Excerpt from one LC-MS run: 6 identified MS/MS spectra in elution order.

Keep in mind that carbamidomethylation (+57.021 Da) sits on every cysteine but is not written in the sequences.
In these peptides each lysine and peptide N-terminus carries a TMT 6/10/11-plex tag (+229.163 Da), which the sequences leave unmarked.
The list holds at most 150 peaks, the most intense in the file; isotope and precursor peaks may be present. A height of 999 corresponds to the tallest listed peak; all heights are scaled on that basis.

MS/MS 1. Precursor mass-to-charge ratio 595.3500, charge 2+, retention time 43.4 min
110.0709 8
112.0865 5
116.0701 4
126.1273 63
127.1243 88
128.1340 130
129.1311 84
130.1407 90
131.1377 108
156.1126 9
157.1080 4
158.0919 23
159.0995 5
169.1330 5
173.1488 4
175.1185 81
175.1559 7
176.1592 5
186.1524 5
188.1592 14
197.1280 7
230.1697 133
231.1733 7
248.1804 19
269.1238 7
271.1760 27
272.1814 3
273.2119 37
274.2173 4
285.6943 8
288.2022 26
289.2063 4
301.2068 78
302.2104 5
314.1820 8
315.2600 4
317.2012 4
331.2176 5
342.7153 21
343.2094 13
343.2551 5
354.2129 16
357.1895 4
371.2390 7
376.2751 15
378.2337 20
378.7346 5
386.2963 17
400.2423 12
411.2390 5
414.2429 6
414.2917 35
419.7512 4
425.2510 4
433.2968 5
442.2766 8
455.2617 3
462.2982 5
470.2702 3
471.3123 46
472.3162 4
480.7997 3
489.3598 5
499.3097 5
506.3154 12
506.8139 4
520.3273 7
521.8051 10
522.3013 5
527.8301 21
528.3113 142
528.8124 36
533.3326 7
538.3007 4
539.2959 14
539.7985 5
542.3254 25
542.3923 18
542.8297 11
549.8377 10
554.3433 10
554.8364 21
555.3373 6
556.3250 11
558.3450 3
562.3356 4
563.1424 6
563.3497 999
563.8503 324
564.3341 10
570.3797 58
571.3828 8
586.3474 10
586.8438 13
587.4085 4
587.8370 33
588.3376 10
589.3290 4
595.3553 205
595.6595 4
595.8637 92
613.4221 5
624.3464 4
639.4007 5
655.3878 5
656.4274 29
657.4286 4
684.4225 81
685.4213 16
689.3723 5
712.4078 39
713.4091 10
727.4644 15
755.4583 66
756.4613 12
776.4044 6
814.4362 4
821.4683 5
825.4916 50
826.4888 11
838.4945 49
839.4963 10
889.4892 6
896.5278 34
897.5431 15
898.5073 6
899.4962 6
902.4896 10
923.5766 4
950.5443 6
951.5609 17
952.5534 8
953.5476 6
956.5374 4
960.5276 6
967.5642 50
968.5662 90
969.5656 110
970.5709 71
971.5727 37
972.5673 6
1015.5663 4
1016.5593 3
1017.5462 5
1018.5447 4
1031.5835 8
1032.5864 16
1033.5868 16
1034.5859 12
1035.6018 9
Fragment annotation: 563.3497 -> parent-CH4SO++, 563.8503 -> parent-CH4SO++ iso1, 230.1697 -> whole tag, 128.1340 -> reporter, 131.1377 -> reporter, 130.1407 -> reporter, 127.1243 -> reporter, 129.1311 -> reporter, 175.1185 -> y1, 684.4225 -> b5, 301.2068 -> b1, 755.4583 -> b6, 126.1273 -> reporter, 570.3797 -> b4, 825.4916 -> y8-CH4SO, 838.4945 -> b7-CH4SO, 471.3123 -> b3, 712.4078 -> y7-CH4SO, 273.2119 -> a1, 414.2917 -> b2, 656.4274 -> a5, 271.1760 -> y2-NH3, 288.2022 -> y2, 158.0919 -> y1-NH3, 386.2963 -> a2, 685.4213 -> b5 iso1, 727.4644 -> a6, 586.8438 -> parent-H2O++ iso1, 756.4613 -> b6 iso1, 826.4888 -> y8-CH4SO iso1, 902.4896 -> b7, 839.4963 -> b7-CH4SO iso1, 586.3474 -> parent-H2O++, 713.4091 -> y7-CH4SO iso1, 571.3828 -> b4 iso1, 442.2766 -> y4-CH4SO, 371.2390 -> y3-CH4SO, 231.1733 -> whole tag iso1, 889.4892 -> y8, 776.4044 -> y7, 112.0865 -> Imm-R-NH3, 302.2104 -> b1 iso1, 655.3878 -> y6-CH4SO, 472.3162 -> b3 iso1, 289.2063 -> y2 iso1, 657.4286 -> a5 iso1, 274.2173 -> a1 iso1, 157.1080 -> y1-H2O, 272.1814 -> y2-NH3 iso1
Sequences that fit:
  ALGVNAM[Oxidation]LR | 0.99
Elemental formula: C48[13C]4H93N14[15N]O14S
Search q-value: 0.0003

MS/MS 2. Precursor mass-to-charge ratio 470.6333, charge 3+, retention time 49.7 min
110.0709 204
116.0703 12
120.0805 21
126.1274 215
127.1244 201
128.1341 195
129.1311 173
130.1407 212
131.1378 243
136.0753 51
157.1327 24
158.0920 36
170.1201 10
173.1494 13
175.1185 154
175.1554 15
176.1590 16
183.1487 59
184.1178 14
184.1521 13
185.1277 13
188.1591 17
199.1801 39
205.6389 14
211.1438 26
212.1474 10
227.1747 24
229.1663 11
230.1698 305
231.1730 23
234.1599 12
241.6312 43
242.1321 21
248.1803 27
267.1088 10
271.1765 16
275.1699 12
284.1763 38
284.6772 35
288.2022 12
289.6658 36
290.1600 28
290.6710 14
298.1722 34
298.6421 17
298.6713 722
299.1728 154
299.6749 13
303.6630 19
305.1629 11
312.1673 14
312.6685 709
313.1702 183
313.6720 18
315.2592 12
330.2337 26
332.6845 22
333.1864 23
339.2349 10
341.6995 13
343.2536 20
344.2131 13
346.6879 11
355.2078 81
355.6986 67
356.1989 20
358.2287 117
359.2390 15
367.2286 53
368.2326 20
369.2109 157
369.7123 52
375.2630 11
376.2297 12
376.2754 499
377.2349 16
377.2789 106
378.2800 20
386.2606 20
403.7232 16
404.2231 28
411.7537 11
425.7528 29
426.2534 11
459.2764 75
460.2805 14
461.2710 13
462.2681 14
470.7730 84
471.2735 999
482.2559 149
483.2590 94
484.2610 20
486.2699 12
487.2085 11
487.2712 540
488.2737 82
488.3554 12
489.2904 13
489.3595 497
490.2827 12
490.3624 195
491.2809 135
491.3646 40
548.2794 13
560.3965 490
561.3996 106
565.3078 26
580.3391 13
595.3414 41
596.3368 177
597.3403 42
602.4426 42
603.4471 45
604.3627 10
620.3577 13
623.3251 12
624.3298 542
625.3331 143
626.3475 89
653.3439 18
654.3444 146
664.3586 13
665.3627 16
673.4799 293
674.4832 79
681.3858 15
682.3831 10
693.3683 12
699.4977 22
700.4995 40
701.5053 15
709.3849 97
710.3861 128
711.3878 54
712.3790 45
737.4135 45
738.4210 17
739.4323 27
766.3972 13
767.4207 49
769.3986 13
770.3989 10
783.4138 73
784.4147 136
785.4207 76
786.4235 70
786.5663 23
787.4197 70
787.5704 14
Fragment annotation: 312.6685 -> b3++, 624.3298 -> b3, 487.2712 -> b2, 376.2754 -> y1, 489.3595 -> y2, 560.3965 -> y3, 230.1698 -> whole tag, 673.4799 -> y4, 131.1378 -> reporter, 126.1274 -> reporter, 130.1407 -> reporter, 110.0709 -> Imm-H, 127.1244 -> reporter, 128.1341 -> reporter, 490.3624 -> y2 iso1, 313.1702 -> b3++ iso1, 596.3368 -> a3, 129.1311 -> reporter, 369.2109 -> b4++, 625.3331 -> b3 iso1, 358.2287 -> b1, 561.3996 -> y3 iso1, 377.2789 -> y1 iso1, 488.2737 -> b2 iso1, 674.4832 -> y4 iso1, 459.2764 -> a2, 369.7123 -> b4++ iso1, 737.4135 -> b4, 597.3403 -> a3 iso1, 491.3646 -> y2 iso2, 199.1801 -> internal-LL-CO, 425.7528 -> b5++, 330.2337 -> a1, 227.1747 -> internal-LL, 157.1327 -> internal-LA-CO, 786.5663 -> y5, 231.1730 -> whole tag iso1, 378.2800 -> y1 iso2, 303.6630 -> b3-H2O++, 313.6720 -> b3++ iso2, 738.4210 -> b4 iso1, 460.2805 -> a2 iso1, 787.5704 -> y5 iso1, 461.2710 -> b6++, 185.1277 -> internal-LA, 426.2534 -> b5++ iso1, 267.1088 -> internal-EH
Sequences that fit:
  QEHLLALK | 0.99
Elemental formula: C59[13C]8H114N14[15N]2O16
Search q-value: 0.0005
Likely also present: HDLNPLIK [z=3] - 482.2559 -> b2, 595.3414 -> b3, 602.4426 -> y3, 699.4977 -> y4, 709.3849 -> b4

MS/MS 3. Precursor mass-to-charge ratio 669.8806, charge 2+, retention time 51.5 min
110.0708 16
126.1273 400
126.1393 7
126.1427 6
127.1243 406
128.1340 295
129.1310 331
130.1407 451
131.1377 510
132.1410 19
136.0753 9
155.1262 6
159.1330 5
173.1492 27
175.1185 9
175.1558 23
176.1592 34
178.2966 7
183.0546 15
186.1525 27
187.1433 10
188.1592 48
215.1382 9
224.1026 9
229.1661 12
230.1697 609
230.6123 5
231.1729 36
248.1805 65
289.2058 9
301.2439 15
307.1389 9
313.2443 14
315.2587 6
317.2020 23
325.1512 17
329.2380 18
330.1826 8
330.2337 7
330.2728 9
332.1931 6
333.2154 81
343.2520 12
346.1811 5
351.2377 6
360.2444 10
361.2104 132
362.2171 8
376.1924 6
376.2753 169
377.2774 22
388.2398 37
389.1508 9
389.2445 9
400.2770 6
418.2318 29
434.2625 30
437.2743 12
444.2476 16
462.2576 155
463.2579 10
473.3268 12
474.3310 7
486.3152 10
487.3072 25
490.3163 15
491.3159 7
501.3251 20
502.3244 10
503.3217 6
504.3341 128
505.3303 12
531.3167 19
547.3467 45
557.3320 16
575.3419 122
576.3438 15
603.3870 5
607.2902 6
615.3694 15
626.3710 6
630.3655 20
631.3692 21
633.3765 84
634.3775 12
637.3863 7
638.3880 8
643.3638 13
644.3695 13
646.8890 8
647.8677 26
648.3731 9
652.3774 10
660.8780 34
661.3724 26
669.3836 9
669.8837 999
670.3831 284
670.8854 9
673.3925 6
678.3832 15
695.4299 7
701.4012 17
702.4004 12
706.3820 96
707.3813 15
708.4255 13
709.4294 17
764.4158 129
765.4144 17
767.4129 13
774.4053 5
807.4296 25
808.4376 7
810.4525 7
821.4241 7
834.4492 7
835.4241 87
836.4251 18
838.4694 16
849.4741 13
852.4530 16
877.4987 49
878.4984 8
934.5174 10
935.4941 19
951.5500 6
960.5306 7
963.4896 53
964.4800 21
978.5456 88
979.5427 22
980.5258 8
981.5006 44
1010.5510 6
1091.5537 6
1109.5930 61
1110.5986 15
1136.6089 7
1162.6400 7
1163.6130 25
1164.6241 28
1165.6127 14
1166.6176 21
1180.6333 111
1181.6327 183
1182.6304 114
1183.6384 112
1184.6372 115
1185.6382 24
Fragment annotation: 669.8837 -> parent++, 230.1697 -> whole tag, 131.1377 -> reporter, 130.1407 -> reporter, 127.1243 -> reporter, 126.1273 -> reporter, 129.1310 -> reporter, 128.1340 -> reporter, 670.3831 -> parent++ iso1, 376.2753 -> y1, 462.2576 -> b2, 361.2104 -> b1, 764.4158 -> y4, 504.3341 -> y2, 575.3419 -> b3, 706.3820 -> b4, 978.5456 -> y6, 835.4241 -> b5, 633.3765 -> y3, 333.2154 -> a1, 963.4896 -> b6, 877.4987 -> y5, 547.3467 -> a3, 231.1729 -> whole tag iso1, 660.8780 -> parent-H2O++, 434.2625 -> a2, 487.3072 -> y2-NH3, 807.4296 -> a5, 377.2774 -> y1 iso1, 979.5427 -> y6 iso1, 935.4941 -> a6, 132.1410 -> reporter iso1, 836.4251 -> b5 iso1, 765.4144 -> y4 iso1, 444.2476 -> b2-H2O, 557.3320 -> b3-H2O, 678.3832 -> a4, 707.3813 -> b4 iso1, 576.3438 -> b3 iso1, 615.3694 -> y3-H2O, 634.3775 -> y3 iso1, 463.2579 -> b2 iso1, 187.1433 -> internal-TI-CO, 215.1382 -> internal-TI, 389.1508 -> internal-MEQ, 670.8854 -> parent++ iso2, 362.2171 -> b1 iso1, 878.4984 -> y5 iso1, 960.5306 -> y6-H2O, 808.4376 -> a5 iso1, 346.1811 -> internal-TIM
Sequences that fit:
  MTIMEQK | 0.99
Elemental formula: C52[13C]8H105N11[15N]2O16S2
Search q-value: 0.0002
Source protein: ATP-binding cassette sub-family D member 3 (Abcd3, P55096)
Protein positions: 254-260
Taxon: Mus musculus
Likely also present: SAIEAFNK [z=2] - 388.2398 -> b2, 490.3163 -> y2, 501.3251 -> b3, 630.3655 -> b4, 637.3863 -> y3, 701.4012 -> b5, 708.4255 -> y4

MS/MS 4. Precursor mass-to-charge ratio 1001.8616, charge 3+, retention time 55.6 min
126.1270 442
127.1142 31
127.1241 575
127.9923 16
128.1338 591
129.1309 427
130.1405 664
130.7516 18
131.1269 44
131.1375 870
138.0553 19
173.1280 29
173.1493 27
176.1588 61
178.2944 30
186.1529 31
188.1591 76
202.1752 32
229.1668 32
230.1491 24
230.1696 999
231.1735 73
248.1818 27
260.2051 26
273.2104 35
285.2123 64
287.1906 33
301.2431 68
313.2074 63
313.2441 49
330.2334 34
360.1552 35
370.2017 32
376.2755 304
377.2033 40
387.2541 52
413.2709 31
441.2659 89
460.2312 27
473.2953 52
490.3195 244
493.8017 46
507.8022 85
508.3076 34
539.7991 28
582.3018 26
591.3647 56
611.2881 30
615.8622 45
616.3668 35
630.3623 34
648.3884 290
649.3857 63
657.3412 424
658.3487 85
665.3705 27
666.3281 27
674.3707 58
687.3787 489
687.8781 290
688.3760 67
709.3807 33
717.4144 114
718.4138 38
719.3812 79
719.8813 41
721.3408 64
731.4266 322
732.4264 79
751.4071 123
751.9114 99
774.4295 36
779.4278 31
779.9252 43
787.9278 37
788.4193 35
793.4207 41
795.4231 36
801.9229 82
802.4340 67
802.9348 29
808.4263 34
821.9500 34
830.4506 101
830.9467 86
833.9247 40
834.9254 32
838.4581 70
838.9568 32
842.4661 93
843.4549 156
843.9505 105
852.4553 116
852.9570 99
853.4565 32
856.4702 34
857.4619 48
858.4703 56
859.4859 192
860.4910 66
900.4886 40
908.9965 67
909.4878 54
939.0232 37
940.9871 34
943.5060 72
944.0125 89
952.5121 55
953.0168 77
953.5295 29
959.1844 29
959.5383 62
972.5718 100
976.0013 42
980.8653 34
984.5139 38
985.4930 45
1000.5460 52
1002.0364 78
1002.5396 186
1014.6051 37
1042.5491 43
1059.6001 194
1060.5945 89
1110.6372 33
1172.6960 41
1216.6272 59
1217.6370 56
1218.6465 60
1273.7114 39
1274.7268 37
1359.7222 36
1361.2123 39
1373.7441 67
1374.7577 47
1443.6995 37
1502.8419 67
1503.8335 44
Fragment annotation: 230.1696 -> whole tag, 131.1375 -> reporter, 130.1405 -> reporter, 128.1338 -> reporter, 127.1241 -> reporter, 126.1270 -> reporter, 129.1309 -> reporter, 657.3412 -> b4-CH4SO, 731.4266 -> y5-CH4SO, 376.2755 -> y1, 648.3884 -> y4, 490.3195 -> y2, 1059.6001 -> y8-CH4SO, 859.4859 -> y6-CH4SO, 972.5718 -> y7-CH4SO, 441.2659 -> b2-CH4SO, 1060.5945 -> y8-CH4SO iso1, 658.3487 -> b4-CH4SO iso1, 732.4264 -> y5-CH4SO iso1, 719.3812 -> b8++, 231.1735 -> whole tag iso1, 1502.8419 -> y12-CH4SO, 1373.7441 -> b8-CH4SO, 860.4910 -> y6-CH4SO iso1, 721.3408 -> b4, 649.3857 -> y4 iso1, 591.3647 -> y3, 473.2953 -> y2-NH3, 1374.7577 -> b8-CH4SO iso1, 1503.8335 -> y12-CH4SO iso1, 976.0013 -> b13-NH3++, 719.8813 -> b8++ iso1, 833.9247 -> b10++, 377.2033 -> b1, 984.5139 -> b13++, 1014.6051 -> b5-CH4SO, 795.4231 -> y5, 940.9871 -> b12++, 539.7991 -> b5++
Sequences that fit:
  M[Oxidation]QTDKPFDQTTISLQM[Oxidation]GTNK | 0.99
Elemental formula: C120[13C]12H218N29[15N]3O42S2
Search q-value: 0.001

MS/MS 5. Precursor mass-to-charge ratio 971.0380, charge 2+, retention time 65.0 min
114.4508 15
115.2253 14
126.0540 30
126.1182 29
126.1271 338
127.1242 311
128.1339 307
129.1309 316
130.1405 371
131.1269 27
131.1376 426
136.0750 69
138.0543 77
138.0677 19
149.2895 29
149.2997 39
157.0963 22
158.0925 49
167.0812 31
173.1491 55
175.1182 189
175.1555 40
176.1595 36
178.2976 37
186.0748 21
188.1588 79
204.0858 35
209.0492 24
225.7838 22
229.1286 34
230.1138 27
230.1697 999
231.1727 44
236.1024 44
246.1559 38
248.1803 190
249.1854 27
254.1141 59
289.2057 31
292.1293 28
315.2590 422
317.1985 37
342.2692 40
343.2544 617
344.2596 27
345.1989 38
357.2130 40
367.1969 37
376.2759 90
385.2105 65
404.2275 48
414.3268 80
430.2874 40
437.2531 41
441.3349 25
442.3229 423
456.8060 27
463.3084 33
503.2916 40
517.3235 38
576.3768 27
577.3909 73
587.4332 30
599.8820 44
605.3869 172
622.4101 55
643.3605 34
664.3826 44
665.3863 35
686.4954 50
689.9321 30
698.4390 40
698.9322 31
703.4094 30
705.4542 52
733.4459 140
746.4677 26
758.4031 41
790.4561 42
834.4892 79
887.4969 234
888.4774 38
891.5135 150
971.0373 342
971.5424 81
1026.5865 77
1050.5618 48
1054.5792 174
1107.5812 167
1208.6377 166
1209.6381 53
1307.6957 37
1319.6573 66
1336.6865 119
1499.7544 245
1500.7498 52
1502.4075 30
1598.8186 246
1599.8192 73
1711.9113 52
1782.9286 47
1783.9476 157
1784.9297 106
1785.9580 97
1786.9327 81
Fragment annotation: 230.1697 -> whole tag, 343.2544 -> b1, 131.1376 -> reporter, 442.3229 -> b2, 315.2590 -> a1, 130.1405 -> reporter, 971.0373 -> parent++, 126.1271 -> reporter, 129.1309 -> reporter, 127.1242 -> reporter, 128.1339 -> reporter, 1598.8186 -> y15, 1499.7544 -> y14, 887.4969 -> y9, 175.1182 -> y1, 1054.5792 -> b7, 605.3869 -> b3, 1107.5812 -> y11, 1208.6377 -> y12, 891.5135 -> b6, 733.4459 -> b4, 1336.6865 -> y13, 971.5424 -> parent++ iso1, 414.3268 -> a2, 834.4892 -> b5, 1026.5865 -> a7, 1599.8192 -> y15 iso1, 577.3909 -> a3, 136.0750 -> Imm-Y, 1319.6573 -> y13-NH3, 385.2105 -> internal-PSSI, 1209.6381 -> y12 iso1, 1500.7498 -> y14 iso1, 705.4542 -> a4, 158.0925 -> y1-NH3, 1050.5618 -> y10, 404.2275 -> y4, 231.1727 -> whole tag iso1, 503.2916 -> y5, 246.1559 -> y2, 317.1985 -> y3, 1307.6957 -> b10-H2O, 229.1286 -> y2-NH3, 703.4094 -> y7, 126.1182 -> reporter, 292.1293 -> internal-YQ, 344.2596 -> b1 iso1, 230.1138 -> internal-QT
Sequences that fit:
  IVYQTGYPSSIVSAAR | 0.99
Elemental formula: C85[13C]4H142N21[15N]O26
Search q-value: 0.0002
Source protein: Superkiller complex protein 3 (Skic3, F8VPK0)
Protein positions: 1507-1522
Taxon: Mus musculus

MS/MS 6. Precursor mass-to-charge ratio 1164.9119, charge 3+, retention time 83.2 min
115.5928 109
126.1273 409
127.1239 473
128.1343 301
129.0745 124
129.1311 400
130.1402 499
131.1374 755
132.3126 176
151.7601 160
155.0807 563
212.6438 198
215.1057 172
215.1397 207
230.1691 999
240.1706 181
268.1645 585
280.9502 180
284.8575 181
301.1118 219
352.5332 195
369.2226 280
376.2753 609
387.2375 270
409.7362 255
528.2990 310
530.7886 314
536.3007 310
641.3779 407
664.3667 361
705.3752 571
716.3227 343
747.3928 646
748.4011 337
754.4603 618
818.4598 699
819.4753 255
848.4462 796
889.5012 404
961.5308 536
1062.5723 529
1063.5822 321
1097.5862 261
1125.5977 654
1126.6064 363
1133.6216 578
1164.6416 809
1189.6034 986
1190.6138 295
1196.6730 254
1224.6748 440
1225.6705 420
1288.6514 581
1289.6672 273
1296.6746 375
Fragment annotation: 230.1691 -> whole tag, 1189.6034 -> b9, 848.4462 -> y5-CH4SO, 131.1374 -> reporter, 818.4598 -> b5, 1125.5977 -> b9-CH4SO, 747.3928 -> y4-H2O, 754.4603 -> b5-CH4SO, 376.2753 -> y1, 268.1645 -> internal-PGL, 1288.6514 -> b10, 705.3752 -> b4, 961.5308 -> y6-CH4SO, 1062.5723 -> y7-CH4SO, 130.1402 -> reporter, 127.1239 -> reporter, 1224.6748 -> b10-CH4SO, 1225.6705 -> b10-CH4SO iso1, 126.1273 -> reporter, 641.3779 -> b4-CH4SO, 889.5012 -> b6, 129.1311 -> reporter, 1296.6746 -> y9-CH4SO, 1126.6064 -> b9-CH4SO iso1, 664.3667 -> y3, 748.4011 -> y4-H2O iso1, 1063.5822 -> y7-CH4SO iso1, 536.3007 -> y2, 528.2990 -> b3-CH4SO, 128.1343 -> reporter, 1190.6138 -> b9 iso1, 301.1118 -> internal-NGE
Sequences that fit:
  M[Oxidation]NTLLANGEVPGLFEGDEYATLM[Oxidation]TQCK | 0.90
Elemental formula: C145[13C]8H244N34[15N]2O50S3
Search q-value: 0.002

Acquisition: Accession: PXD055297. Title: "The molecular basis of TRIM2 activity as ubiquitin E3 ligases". The study's record names Homo sapiens and Mus musculus. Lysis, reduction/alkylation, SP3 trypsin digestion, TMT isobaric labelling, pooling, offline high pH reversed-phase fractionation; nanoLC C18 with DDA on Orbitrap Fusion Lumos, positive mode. Conditions of this sample: method: TMT isobaric labelling, high pH reversed-phase fractionation, nanoLC-MS/MS DDA; fraction: fraction 3. Cleaved with trypsin. Spectra were acquired by HCD fragmentation.